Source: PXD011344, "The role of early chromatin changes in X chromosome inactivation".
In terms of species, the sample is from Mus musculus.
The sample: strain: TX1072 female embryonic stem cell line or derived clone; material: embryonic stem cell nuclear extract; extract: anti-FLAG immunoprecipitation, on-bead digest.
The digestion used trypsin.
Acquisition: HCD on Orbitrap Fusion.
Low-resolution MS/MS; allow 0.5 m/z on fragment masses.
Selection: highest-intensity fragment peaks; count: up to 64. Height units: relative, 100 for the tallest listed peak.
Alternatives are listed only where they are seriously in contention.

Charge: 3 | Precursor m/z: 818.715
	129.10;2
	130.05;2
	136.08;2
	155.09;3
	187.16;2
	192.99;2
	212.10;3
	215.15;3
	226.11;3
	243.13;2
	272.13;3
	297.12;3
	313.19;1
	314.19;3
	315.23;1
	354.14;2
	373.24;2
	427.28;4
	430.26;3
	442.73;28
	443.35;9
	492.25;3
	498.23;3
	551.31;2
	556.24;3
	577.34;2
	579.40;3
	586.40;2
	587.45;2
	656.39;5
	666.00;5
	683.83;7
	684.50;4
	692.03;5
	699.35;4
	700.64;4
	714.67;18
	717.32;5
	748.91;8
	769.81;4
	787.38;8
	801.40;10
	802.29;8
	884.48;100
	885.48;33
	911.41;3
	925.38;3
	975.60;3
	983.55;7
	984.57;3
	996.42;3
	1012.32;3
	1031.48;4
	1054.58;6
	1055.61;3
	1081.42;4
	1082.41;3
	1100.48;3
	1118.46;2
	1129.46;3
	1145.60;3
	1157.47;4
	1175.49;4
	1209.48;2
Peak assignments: 884.48: y10; 885.48: y10 iso1; 442.73: y10^2; 787.38: y9; 983.55: y11; 1054.58: y12; 717.32: b8; 699.35: b8-H2O; 1175.49: b14; 1031.48: b12; 1157.47: b14-H2O; 430.26: y4; 1055.61: y12 iso1; 492.25: y11^2; 984.57: y11 iso1; 215.15: b2; 1100.48: b13-H2O; 272.13: y2; 1118.46: b13; 373.24: y3; 586.40: y6
Putative peptide: VDCTGPGSGAEGSGPGAAVPGGSGVGTPR
Match probability: 0.90
Modified residues: none
Chemical formula: C99H160N32O39S
Explained intensity: 58%
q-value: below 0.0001
From protein: TATA-box binding protein associated factor 4 (Taf4, E9QAP7)
Observed mass: 2453.123 Da
Order not shown by the fragments: V1-D2, C3-S8, G9-G12, P15-A17, G21-S23, G24-V25, P28-R29